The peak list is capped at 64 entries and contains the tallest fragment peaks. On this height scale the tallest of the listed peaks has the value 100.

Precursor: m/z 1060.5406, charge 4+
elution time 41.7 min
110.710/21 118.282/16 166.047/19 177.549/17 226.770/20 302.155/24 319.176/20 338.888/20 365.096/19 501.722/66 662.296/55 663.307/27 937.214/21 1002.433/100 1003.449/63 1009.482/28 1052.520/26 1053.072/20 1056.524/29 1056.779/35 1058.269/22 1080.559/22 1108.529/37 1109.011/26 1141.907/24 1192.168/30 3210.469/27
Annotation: 302.155 b3, 319.176 y3, 501.722 y9(2+), 662.296 y6, 1002.433 y9
Assignment: VMAVLKPLKVVLDNYPEDKVEWLEAENNPENPDMGSR (0.60)

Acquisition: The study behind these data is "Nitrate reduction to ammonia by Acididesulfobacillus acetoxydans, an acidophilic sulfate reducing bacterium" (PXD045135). Sample species: Acididesulfobacillus acetoxydans. Experimental condition: strain: DSM 29876; material: cells; medium: anoxic basal medium with glycerol and yeast extract; time: mid-exponential phase; treatment: nitrate as electron acceptor (20 mM nitrate). The protein sample was treated with trypsin for digestion. Peptides were fragmented with HCD and the spectra were recorded on Orbitrap Exploris 480.